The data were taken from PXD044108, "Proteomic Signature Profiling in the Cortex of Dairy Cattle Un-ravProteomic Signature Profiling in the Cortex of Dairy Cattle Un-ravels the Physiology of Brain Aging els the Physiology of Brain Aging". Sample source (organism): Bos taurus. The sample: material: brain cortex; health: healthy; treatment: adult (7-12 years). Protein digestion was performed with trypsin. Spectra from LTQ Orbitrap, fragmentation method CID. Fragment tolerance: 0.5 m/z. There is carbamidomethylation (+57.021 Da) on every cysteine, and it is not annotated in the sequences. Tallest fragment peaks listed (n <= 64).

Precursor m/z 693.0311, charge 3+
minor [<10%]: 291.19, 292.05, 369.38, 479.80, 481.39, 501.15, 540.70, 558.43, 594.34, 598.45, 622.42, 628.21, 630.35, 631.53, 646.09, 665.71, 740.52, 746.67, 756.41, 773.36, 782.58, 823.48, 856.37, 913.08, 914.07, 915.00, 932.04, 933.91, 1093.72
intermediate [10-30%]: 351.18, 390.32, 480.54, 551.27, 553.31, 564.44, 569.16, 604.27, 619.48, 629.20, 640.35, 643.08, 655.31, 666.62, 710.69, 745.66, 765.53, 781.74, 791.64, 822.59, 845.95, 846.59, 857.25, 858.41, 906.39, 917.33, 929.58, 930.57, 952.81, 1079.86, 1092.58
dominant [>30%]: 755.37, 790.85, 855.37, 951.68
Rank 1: [Gln->pyro-Glu]-QGVTEAAEKTKEGVLYVGSK
Certainty: 0.99
Mods: cyclisation to pyroglutamate on the N-terminus | Molecular formula: C91H149N23O32 | Precursor error: -1.2 ppm | Matched intensity: 54% | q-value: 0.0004 | Taxon: Bos taurus | Precursor neutral mass: 2076.071 Da | Order not shown by the fragments: Q1-V3, K9-T10, G18-K20
What each peak is:
y_15(2+) 790.85
y_16(2+) 855.37
y_14(2+) 755.37
y_9 951.68
y_17(3+) 604.27
y_12(2+) 655.31
b_4-18 351.18
y_8 822.59
y_6 666.62
y_5 553.31
b_6 569.16
y_9 isotope 952.81
y_4 390.32
b_7 640.35
b_6-18 551.27
b_12-18(2+) 619.48
y_7 765.53
y_10 1079.86
b_4 369.38
y_8 isotope 823.48
y_3 291.19
b_7-18 622.42
y_10(2+) 540.70